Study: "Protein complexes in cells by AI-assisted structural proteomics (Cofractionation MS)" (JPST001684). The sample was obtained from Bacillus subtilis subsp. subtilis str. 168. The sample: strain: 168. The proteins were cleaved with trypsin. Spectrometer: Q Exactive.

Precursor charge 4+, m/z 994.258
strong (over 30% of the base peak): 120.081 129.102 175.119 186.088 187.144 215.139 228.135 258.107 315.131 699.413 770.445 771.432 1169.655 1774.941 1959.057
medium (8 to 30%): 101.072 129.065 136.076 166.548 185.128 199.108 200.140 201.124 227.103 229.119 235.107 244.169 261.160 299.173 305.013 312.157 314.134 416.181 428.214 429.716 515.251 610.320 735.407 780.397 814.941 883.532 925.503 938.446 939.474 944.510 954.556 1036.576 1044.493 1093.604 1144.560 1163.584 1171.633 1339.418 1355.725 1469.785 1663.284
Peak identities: y1 +R = 175.119, y6 = 699.413, y7 +A = 770.445, y8 +L = 883.532, y9 +A = 954.556, y11 +SQ = 1169.655, y15 = 1469.785, y15 2+ = 735.407, y18 +FSA = 1774.941, y19 2+ +L = 944.510, y20 +A = 1959.057, y21 2+ +I = 1036.576, y22 2+ +N = 1093.604, y24 2+ +GV = 1171.633, b2 +GQ = 186.088, b3 +E = 315.131, b4 +L = 428.214, b6-H2O = 610.320, b9-H2O = 938.446, internal AG = 129.065, internal IA = 185.128, internal LT-CO = 187.144, internal PE-CO = 199.108, internal VQ-CO = 200.140, internal TV = 201.124, internal LT = 215.139, internal PE = 227.103, internal VQ = 228.135, internal SF = 235.107, internal QE = 258.107, internal LF = 261.160, internal NIA = 299.173, internal SPE = 314.134, immonium Q = 101.072, immonium F = 120.081
ID: GQELTVQEASPESFEGVNIALFSAGGSVSQALAPEAVKR
Confidence: fairly high, 90%
Modified residues: none | Molecular formula: C173H277N47O60 | Matched intensity: 77% | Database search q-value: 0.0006 | Source protein: Aspartate-semialdehyde dehydrogenase (asd, Q04797) | Organism: Bacillus subtilis | Measured neutral mass: 3973.003 Da